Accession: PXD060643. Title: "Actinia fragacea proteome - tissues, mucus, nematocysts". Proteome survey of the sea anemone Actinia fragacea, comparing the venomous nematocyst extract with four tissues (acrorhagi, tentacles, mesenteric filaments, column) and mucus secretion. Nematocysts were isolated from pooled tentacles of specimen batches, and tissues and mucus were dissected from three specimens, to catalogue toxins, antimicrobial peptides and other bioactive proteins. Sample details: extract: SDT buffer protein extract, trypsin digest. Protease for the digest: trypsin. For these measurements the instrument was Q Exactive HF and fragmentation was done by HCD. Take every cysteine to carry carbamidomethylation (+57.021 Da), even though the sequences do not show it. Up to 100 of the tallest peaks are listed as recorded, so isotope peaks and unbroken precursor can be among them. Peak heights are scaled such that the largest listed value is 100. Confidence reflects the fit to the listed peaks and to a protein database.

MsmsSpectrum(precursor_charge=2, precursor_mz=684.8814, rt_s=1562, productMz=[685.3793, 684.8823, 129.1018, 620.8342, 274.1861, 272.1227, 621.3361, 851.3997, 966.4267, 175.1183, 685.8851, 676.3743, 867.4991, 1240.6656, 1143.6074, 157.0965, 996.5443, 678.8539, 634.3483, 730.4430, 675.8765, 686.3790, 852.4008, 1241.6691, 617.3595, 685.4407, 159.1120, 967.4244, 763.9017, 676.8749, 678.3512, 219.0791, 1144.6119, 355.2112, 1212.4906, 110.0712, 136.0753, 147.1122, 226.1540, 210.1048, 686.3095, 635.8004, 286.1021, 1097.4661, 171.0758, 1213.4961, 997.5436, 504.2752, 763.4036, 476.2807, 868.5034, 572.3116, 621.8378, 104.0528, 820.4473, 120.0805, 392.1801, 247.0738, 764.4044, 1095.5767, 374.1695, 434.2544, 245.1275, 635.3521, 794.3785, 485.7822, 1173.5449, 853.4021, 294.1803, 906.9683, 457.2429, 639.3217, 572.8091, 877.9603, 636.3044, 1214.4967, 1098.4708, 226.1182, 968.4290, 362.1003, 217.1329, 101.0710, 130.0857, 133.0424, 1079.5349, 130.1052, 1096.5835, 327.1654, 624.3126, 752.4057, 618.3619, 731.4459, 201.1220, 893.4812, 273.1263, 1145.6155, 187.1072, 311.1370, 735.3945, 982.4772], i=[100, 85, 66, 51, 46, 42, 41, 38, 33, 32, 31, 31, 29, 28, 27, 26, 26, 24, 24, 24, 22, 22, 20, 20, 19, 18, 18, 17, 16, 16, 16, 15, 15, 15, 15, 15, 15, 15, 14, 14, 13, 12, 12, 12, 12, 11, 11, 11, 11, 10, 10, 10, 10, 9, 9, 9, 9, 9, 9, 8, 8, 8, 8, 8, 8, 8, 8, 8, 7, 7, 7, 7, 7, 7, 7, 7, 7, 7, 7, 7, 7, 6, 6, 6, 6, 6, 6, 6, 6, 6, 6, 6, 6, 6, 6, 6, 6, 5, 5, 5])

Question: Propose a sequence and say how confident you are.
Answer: KPFEHIITEVR (confident)

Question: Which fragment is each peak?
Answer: p 2+ iso1 = 685.3793 | p 2+ = 684.8823 | y10 2+ = 620.8342 | y2 = 274.1861 | y10 2+ iso1 = 621.3361 | y1 = 175.1183 | p 2+ iso2 = 685.8851 | p-NH3 2+ = 676.3743 | y7 = 867.4991 | y10 = 1240.6656 | y9 = 1143.6074 | y8 = 996.5443 | y6 = 730.4430 | p-H2O 2+ = 675.8765 | y10 iso1 = 1241.6691 | y5 = 617.3595 | p-NH3 2+ iso1 = 676.8749 | y9 iso1 = 1144.6119 | b3-H2O = 355.2112 | immonium H = 110.0712 | b2 = 226.1540 | y8 iso1 = 997.5436 | y4 = 504.2752 | y7 iso1 = 868.5034 | y9 2+ = 572.3116 | y10 2+ iso2 = 621.8378 | immonium F = 120.0805 | b9 = 1095.5767 | PFE internal = 374.1695 | y7 2+ = 434.2544 | b5 = 639.3217 | y9 2+ iso1 = 572.8091 | b9 iso1 = 1096.5835 | PFEHI internal = 624.3126 | b6 = 752.4057 | y5 iso1 = 618.3619 | y6 iso1 = 731.4459 | y9 iso2 = 1145.6155